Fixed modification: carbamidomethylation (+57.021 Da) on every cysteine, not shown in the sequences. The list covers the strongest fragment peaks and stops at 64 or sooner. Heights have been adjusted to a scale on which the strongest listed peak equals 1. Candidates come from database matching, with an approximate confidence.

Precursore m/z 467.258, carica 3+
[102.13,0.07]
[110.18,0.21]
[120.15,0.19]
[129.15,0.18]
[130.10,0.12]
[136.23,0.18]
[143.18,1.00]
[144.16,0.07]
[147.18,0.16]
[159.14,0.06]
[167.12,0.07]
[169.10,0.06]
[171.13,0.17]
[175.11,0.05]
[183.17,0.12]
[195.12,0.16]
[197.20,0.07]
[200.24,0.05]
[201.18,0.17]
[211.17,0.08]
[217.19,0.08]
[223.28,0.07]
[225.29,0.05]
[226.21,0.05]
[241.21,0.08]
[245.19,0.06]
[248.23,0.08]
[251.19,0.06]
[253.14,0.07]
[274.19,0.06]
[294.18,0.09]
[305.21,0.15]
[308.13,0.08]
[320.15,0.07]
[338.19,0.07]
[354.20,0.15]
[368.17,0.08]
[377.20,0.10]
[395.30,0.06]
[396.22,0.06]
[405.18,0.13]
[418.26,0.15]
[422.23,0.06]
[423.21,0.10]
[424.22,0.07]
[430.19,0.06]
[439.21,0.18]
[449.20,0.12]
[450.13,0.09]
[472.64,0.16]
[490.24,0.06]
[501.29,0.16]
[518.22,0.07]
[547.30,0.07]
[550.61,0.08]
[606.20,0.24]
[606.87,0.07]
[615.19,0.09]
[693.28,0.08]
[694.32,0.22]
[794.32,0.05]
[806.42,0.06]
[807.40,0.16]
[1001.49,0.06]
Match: GIEVGHIFQ[Deamidated]LGTK
Confidence: 0.99
Alternative assignments: none in contention
PTMs: deamidation on Q9 | Calculated monoisotopic mass: 1398.7507 Da | Bonds covered: 11 of 12 | Measured neutral mass: 1398.752 Da | Order not fixed by the main ion series: G1-I2
Fragment ions:
[102.13,0.07] [?]
[110.18,0.21] [imm. H]
[120.15,0.19] [imm. F]
[129.15,0.18] [y1-H2O]
[130.10,0.12] [?]
[136.23,0.18] [?]
[143.18,1.00] [a2]
[144.16,0.07] [?]
[147.18,0.16] [y1]
[159.14,0.06] [?]
[167.12,0.07] [?]
[169.10,0.06] [?]
[171.13,0.17] [b2]
[175.11,0.05] [?]
[183.17,0.12] [?]
[195.12,0.16] [?]
[197.20,0.07] [?]
[200.24,0.05] [?]
[201.18,0.17] [?]
[211.17,0.08] [?]
[217.19,0.08] [?]
[223.28,0.07] [?]
[225.29,0.05] [?]
[226.21,0.05] [?]
[241.21,0.08] [?]
[245.19,0.06] [?]
[248.23,0.08] [y2]
[251.19,0.06] [?]
[253.14,0.07] [?]
[274.19,0.06] [y5^2]
[294.18,0.09] [?]
[305.21,0.15] [y3]
[308.13,0.08] [?]
[320.15,0.07] [?]
[338.19,0.07] [?]
[354.20,0.15] [?]
[368.17,0.08] [?]
[377.20,0.10] [?]
[395.30,0.06] [y7-H2O^2]
[396.22,0.06] [?]
[405.18,0.13] [?]
[418.26,0.15] [y4]
[422.23,0.06] [?]
[423.21,0.10] [?]
[424.22,0.07] [?]
[430.19,0.06] [?]
[439.21,0.18] [?]
[449.20,0.12] [?]
[450.13,0.09] [?]
[472.64,0.16] [y8^2]
[490.24,0.06] [?]
[501.29,0.16] [y9^2]
[518.22,0.07] [?]
[547.30,0.07] [y5]
[550.61,0.08] [y10^2]
[606.20,0.24] [?]
[606.87,0.07] [?]
[615.19,0.09] [y11^2]
[693.28,0.08] [?]
[694.32,0.22] [y6]
[794.32,0.05] [?]
[806.42,0.06] [?]
[807.40,0.16] [y7]
[1001.49,0.06] [y9]

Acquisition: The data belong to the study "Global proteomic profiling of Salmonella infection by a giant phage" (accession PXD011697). Sampled organism(s): Salmonella phage SPN3US. Sample details: material: cells; medium: M9CA medium with glucose. Protease used: trypsin. Measured on Orbitrap Fusion Lumos. Low-resolution MS/MS; allow 0.5 m/z on fragment masses.